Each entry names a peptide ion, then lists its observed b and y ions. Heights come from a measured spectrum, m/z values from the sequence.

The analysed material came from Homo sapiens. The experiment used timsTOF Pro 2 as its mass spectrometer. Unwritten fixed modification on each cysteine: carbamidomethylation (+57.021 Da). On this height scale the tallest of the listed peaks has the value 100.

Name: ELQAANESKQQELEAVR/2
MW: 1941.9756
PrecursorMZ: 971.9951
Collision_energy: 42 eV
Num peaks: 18
243.134 32 b2
345.224 27 y3
442.230 39 b4
474.267 10 y4
513.267 10 b5
587.351 44 y5
627.310 20 b6
756.352 10 b7
843.384 23 b8
844.452 12 y7
972.511 100 y8
1099.538 11 b10
1100.606 46 y9
1187.638 27 y10
1316.680 56 y11
1430.723 23 y12
1572.798 22 y14
1598.766 10 b14

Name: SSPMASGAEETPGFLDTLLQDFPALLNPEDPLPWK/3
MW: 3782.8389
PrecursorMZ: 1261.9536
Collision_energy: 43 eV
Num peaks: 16
430.245 46 y3
474.202 57 b5
640.382 67 y5
689.292 100 b8
745.406 45 y13++
818.335 15 b9
940.483 48 y16++
947.378 49 b10
981.504 93 y8
1048.425 37 b11
1095.547 69 y9
1208.631 36 y10
1368.718 15 y24++
1462.652 16 b15
1483.763 15 y26++
1489.805 57 y13

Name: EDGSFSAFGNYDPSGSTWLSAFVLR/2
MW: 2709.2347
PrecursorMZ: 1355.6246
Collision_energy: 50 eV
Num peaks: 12
288.203 67 y2
387.271 51 y3
534.340 56 y4
605.377 21 y5
692.409 62 y6
805.493 20 y7
1092.620 44 y9
1175.464 74 b11
1236.674 16 y11
1290.491 38 b12
1420.758 100 y13
1535.785 20 y14

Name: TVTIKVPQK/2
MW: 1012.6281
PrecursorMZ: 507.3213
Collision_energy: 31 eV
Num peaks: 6
372.224 100 y3
471.293 77 y4
599.388 52 y5
642.419 63 b6
712.472 46 y6
813.519 83 y7

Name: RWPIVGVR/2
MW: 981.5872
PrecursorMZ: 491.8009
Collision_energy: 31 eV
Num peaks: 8
343.188 30 b2
430.277 100 y4
553.325 39 b4
640.414 71 y6
652.393 14 b5
709.414 81 b6
808.483 14 b7
826.493 13 y7

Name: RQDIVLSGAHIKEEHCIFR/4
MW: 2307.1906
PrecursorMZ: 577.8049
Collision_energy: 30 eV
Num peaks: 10
400.194 100 b3
513.278 41 b4
559.774 92 y8++
595.302 61 y4
612.346 17 b5
725.430 76 b6
990.446 88 y7
1012.523 20 y17++
1077.580 64 b10
1118.541 37 y8

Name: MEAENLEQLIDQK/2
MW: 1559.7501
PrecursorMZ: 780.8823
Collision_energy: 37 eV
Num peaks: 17
261.090 64 b2
332.127 10 b3
390.198 81 y3
461.170 28 b4
503.282 100 y4
575.213 50 b5
616.366 57 y5
688.297 29 b6
744.425 55 y6
817.340 53 b7
873.468 59 y7
945.398 25 b8
1058.482 25 b9
1100.595 30 y9
1171.566 53 b10
1229.637 45 y10
1286.593 43 b11

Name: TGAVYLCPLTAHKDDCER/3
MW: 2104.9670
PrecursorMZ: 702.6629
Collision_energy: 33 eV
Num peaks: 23
230.114 21 b3
329.182 39 b4
411.674 19 y6++
464.192 38 y3
492.245 19 b5
566.246 36 y9++
579.219 16 y4
605.329 7 b6
622.788 53 y10++
671.314 100 y11++
694.246 25 y5
751.330 67 y12++
765.360 34 b7
807.872 45 y13++
822.341 8 y6
889.403 40 y14++
938.938 75 y15++
959.400 40 y7
974.456 39 y16++
1030.437 30 y8
1131.485 8 y9
1244.569 8 y10
1341.622 16 y11

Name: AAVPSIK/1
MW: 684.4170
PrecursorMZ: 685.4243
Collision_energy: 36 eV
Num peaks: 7
260.197 39 y2
347.229 39 y3
426.235 31 b5
444.282 100 y4
539.319 24 b6
543.350 17 y5
614.387 16 y6

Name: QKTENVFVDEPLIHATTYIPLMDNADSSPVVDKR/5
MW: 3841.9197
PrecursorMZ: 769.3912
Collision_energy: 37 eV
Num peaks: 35
301.151 41 b5++
303.214 60 y2
350.685 14 b6++
357.219 57 y6++
400.735 12 y7++
418.241 100 y3
424.219 40 b7++
473.753 57 b8++
517.309 15 y4
531.267 72 b9++
594.304 83 y11++
601.294 25 b5
616.378 39 y5
651.818 11 y12++
700.362 64 b6
713.430 41 y6
717.338 31 y13++
773.880 12 y14++
800.462 56 y7
822.406 83 y15++
847.431 12 b7
878.949 45 y16++
887.495 27 y8
946.499 11 b8
1002.521 48 y9
1061.528 11 b9
1073.559 11 y10
1097.046 72 y20++
1100.568 14 b19++
1187.601 40 y11
1190.569 11 b10
1278.660 45 y23++
1302.628 33 y12
1433.669 11 y13
1643.806 24 y15

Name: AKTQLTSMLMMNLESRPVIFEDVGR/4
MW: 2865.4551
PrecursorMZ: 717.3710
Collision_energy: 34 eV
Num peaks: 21
331.209 77 y3
446.236 67 y4
487.771 57 b9++
575.278 26 y5
637.846 59 y11++
675.833 100 b12++
702.367 68 y12++
722.347 61 y6
730.409 45 b7
758.910 40 y13++
815.931 26 y14++
835.431 21 y7
861.450 11 b8
881.451 27 y15++
946.971 34 y16++
974.534 25 b9
1003.514 48 y17++
1016.523 40 b18++
1031.552 42 y9
1105.574 73 b10
1236.615 37 b11

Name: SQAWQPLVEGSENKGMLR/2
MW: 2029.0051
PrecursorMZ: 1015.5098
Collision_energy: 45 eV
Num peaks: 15
287.135 36 b3
473.214 69 b4
476.265 56 y4
601.273 100 b5
604.360 68 y5
698.326 30 b6
910.478 36 b8
934.477 25 y8
991.499 29 y9
1039.521 12 b9
1120.542 86 y10
1219.610 12 y11
1429.747 32 y13
1554.755 24 b14
1557.805 26 y14

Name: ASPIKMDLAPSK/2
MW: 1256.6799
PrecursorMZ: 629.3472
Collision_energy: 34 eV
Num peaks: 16
234.145 66 y2
331.198 94 y3
369.213 76 b4
402.235 85 y4
497.308 29 b5
515.319 58 y5
628.349 100 b6
630.346 14 y6
743.376 68 b7
761.386 91 y7
856.460 56 b8
889.481 52 y8
927.497 14 b9
1002.565 44 y9
1099.618 47 y10
1111.582 43 b11

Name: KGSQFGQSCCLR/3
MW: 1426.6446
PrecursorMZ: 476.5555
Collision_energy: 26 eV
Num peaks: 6
288.203 82 y2
401.214 66 b4
448.234 61 y3
605.304 15 b6
608.264 58 y4
695.296 100 y5